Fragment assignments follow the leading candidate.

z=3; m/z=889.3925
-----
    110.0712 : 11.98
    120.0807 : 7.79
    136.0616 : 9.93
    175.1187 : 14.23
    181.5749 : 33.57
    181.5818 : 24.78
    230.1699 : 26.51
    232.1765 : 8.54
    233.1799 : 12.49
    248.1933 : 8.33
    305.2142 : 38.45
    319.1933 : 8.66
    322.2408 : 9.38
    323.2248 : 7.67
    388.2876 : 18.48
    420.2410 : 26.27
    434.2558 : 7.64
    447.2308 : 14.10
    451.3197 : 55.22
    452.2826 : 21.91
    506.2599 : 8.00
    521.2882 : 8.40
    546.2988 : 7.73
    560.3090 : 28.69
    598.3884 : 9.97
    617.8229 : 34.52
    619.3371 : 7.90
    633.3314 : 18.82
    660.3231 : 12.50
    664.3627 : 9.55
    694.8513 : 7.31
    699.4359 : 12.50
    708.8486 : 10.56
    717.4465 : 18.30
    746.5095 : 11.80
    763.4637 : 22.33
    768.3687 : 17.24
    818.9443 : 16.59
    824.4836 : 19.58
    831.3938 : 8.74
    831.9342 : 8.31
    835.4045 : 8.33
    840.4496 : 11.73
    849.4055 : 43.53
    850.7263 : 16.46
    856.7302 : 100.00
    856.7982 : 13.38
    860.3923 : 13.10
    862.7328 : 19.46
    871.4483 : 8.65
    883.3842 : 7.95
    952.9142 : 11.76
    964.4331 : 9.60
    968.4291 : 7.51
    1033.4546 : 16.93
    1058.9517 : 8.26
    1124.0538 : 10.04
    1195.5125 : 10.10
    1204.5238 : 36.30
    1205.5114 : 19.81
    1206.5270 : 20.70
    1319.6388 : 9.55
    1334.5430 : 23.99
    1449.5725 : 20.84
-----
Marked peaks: 175.1187 -> y1, 447.2308 -> y4, 546.2988 -> y5, 633.3314 -> y6, 849.4055 -> y8, 964.4331 -> y9, 452.2826 -> b1, 664.3627 -> b3, 560.3090 -> b7++, 617.8229 -> b8++, 768.3687 -> b11++, 831.3938 -> y8-H2O, 1033.4546 -> y10-H3PO4, 1205.5114 -> y12-H3PO4, 1334.5430 -> y13-H3PO4, 1449.5725 -> y14-H3PO4, 1058.9517 -> y20-H3PO4++, 860.3923 -> b13-H3PO4++, 968.4291 -> b15-H3PO4++, 856.7302 -> precursor-H3PO4+++, 883.3842 -> precursor-H2O+++, 120.0807 -> imm(F), 305.2142 -> whole tag
Hits: {"[TMTpro]-FPDRLADDEGDS[Phospho]DSESVGQSR": 0.99}
Modified residues: a TMTpro tag on the N-terminus and phosphorylation on S12
Molecular formula: C99[13C]7H166N29[15N]2O47P
Explained intensity: 44%
Cleavages seen: 11 of 20
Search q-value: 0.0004
Source protein: Tyrosine-protein kinase BAZ1B (Baz1b, Q9Z277)
Taxon: Mus musculus
Measured neutral mass: 2665.156 Da
Order not fixed by the main ion series: P2-D3, R4-D7, E9-D11, S14-E15, G18-S20

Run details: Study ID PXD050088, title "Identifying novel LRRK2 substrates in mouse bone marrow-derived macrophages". The biological source of the sample is Mus musculus. Sample details: material: bone marrow-derived macrophages. The protease here was trypsin. Mass spectrometer: Orbitrap Eclipse. Fragmentation method: HCD.